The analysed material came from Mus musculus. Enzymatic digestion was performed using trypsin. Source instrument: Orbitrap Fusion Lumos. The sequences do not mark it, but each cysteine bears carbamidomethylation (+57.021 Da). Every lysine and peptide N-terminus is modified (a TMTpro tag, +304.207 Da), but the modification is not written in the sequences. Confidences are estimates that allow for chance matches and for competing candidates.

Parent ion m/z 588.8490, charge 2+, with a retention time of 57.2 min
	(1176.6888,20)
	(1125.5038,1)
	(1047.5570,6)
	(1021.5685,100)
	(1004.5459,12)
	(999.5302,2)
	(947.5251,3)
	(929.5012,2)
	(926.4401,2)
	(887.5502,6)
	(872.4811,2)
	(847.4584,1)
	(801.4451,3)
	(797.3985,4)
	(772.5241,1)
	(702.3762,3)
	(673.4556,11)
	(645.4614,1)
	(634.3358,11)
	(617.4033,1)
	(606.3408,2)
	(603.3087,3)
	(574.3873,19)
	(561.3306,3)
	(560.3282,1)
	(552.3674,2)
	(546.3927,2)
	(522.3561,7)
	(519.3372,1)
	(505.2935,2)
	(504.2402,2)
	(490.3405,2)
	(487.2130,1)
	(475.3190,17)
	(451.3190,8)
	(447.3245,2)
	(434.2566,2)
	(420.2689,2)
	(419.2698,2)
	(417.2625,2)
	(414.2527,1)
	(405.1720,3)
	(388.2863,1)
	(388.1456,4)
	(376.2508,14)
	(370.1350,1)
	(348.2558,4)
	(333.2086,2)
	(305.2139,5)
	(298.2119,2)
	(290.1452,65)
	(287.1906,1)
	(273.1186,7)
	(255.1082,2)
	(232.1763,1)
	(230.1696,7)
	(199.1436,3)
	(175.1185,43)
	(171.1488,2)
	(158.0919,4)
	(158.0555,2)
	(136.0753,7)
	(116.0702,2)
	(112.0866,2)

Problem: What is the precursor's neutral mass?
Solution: Using (m/z − 1.00728) × 2, the mass is 1175.683 Da.

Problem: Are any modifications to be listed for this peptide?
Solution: None.

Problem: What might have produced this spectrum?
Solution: AVVVVDDR
How sure: firm

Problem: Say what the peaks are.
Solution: 175.1185 (y(1) +R), 290.1452 (y(2) +D), 405.1720 (y(3) +D), 504.2402 (y(4) +V), 603.3087 (y(5) +V), 702.3762 (y(6) +V), 801.4451 (y(7) +V), 376.2508 (b(1) +A), 475.3190 (b(2) +V), 574.3873 (b(3) +V), 673.4556 (b(4) +V), 772.5241 (b(5) +V), 887.5502 (b(6) +D), 158.0919 (y(1)-17), 273.1186 (y(2)-17), 388.1456 (y(3)-17), 487.2130 (y(4)-17), 348.2558 (a(1)), 447.3245 (a(2)), 546.3927 (a(3)), 645.4614 (a(4)), 1176.6888 (prec), 171.1488 (int(VV-28)), 199.1436 (int(VV)), 298.2119 (int(VVV)), 112.0866 (imm(R-17)), 305.2139 (tag ion)

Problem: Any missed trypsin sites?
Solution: None.